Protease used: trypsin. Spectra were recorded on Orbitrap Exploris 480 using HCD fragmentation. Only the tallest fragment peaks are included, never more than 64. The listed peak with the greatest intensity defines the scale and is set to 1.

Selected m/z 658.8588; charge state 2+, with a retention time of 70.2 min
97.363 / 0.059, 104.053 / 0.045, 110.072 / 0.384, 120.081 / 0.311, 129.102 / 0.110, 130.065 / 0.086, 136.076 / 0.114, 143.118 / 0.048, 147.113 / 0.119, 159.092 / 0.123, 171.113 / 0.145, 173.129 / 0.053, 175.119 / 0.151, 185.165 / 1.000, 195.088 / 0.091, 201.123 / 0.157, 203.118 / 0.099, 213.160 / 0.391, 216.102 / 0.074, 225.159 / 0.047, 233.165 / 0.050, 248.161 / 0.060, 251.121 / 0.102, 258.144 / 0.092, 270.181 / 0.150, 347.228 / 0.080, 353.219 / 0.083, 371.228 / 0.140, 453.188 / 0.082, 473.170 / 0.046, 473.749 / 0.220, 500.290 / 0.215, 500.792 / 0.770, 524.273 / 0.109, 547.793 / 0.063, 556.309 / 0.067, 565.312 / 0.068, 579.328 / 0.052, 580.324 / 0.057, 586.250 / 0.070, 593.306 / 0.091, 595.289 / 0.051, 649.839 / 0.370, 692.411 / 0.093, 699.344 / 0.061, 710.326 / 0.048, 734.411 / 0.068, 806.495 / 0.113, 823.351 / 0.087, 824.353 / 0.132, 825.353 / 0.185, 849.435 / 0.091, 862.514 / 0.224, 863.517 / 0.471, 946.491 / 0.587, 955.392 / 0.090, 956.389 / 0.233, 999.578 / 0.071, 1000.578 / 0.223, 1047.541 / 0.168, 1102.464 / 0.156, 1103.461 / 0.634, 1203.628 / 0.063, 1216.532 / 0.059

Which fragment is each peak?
[(946.49, "y8"), (473.75, "y8^2"), (1047.54, "y9"), (270.18, "b3"), (171.11, "b2"), (371.23, "b4"), (147.11, "y1"), (129.10, "y1-18"), (524.27, "y9^2"), (258.14, "int GVT"), (849.44, "y7"), (353.22, "b4-18"), (586.25, "int PDMEL"), (734.41, "y6"), (1203.63, "y11"), (248.16, "y2"), (143.12, "a2"), (473.17, "int PDME"), (104.05, "imm(M)")]

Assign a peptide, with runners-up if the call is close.
LGVTPDMELLTK - 0.99
Probable second peptide in the scan: WEHGLLQYLR [z=2] - y1 175.12, b3 453.19, y4 579.33, y5 692.41, y7 862.51, y8 999.58